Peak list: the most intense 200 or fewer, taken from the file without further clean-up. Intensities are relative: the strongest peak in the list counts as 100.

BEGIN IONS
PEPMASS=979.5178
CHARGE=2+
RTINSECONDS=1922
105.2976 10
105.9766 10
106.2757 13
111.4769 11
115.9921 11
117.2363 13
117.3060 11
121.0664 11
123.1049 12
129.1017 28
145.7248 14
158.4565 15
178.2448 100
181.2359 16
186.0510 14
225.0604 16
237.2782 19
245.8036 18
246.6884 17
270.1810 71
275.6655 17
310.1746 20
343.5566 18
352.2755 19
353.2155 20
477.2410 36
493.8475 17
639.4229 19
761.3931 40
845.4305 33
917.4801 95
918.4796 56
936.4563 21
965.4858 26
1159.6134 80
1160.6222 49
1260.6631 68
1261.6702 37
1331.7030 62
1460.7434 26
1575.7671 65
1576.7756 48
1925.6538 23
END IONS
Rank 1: GVIIDEATGK[Carbamidomethyl]GVQGVTSNR (0.75)
Observed mass: 1957.021 Da
What each peak is:
129.1017: a2
270.1810: b3
477.2410: y4
761.3931: y7
917.4801: y9
918.4796: y9 isotope
1159.6134: y11
1160.6222: y11 isotope
1260.6631: y12
1261.6702: y12 isotope
1331.7030: y13
1460.7434: y14
1575.7671: y15
1576.7756: y15 isotope

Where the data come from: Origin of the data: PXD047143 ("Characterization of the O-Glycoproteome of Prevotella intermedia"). Organism of origin: Prevotella intermedia ATCC 25611 = DSM 20706. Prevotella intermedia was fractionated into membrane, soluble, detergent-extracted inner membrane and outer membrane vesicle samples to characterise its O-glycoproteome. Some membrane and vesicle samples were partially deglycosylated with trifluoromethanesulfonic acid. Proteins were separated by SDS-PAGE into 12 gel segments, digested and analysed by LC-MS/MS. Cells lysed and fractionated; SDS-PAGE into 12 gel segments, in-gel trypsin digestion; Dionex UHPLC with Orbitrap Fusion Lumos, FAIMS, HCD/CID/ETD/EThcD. Proteins were proteolysed with trypsin. MS instrument: Orbitrap Fusion Lumos.